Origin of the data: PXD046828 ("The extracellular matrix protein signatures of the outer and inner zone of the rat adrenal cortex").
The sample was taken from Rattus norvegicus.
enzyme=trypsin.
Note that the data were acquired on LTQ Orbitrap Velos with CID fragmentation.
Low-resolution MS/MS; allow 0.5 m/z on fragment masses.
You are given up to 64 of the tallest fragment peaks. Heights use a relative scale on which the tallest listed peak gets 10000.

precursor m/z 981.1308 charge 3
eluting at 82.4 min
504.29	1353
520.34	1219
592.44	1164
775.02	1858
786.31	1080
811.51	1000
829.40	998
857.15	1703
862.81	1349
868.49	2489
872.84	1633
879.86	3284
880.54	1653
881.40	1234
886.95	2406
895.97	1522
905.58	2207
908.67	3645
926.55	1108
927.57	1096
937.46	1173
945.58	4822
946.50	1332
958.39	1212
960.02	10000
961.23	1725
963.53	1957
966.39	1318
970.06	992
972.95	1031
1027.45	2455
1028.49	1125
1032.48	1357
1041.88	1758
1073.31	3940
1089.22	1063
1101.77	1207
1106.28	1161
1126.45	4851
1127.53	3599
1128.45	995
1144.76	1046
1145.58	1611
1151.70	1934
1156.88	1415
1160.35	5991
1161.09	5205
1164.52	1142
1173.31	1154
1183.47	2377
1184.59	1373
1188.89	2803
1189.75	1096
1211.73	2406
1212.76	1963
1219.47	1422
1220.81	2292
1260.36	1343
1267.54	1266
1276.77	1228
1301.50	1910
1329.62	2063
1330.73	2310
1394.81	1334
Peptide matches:
1) GPEGPQGPP[+15.9949]GHVGPP[+15.9949]GPDEC[+57.0215]EILDIIM[+15.9949]K (prob. 0.20)
2) GPEGPQGPP[+15.9949]GHVGPP[+15.9949]GP[+15.9949]DEC[+57.0215]EILDIIMK (prob. 0.10)
Too few site-determining ions to place the modification firmly.
Neutral mass: 2940.371 Da
Labelled peaks under the best match: y4 520.34, b13^2 592.44, y15^2 879.86, y16^2 908.67, y17^2 958.39, b11 1027.45, b11+i 1028.49, b12 1126.45, b12+i 1127.53, y21^2 1160.35, b13 1183.47, b13+i 1184.59, y22^2 1188.89, b24^2 1211.73, y25^2 1329.62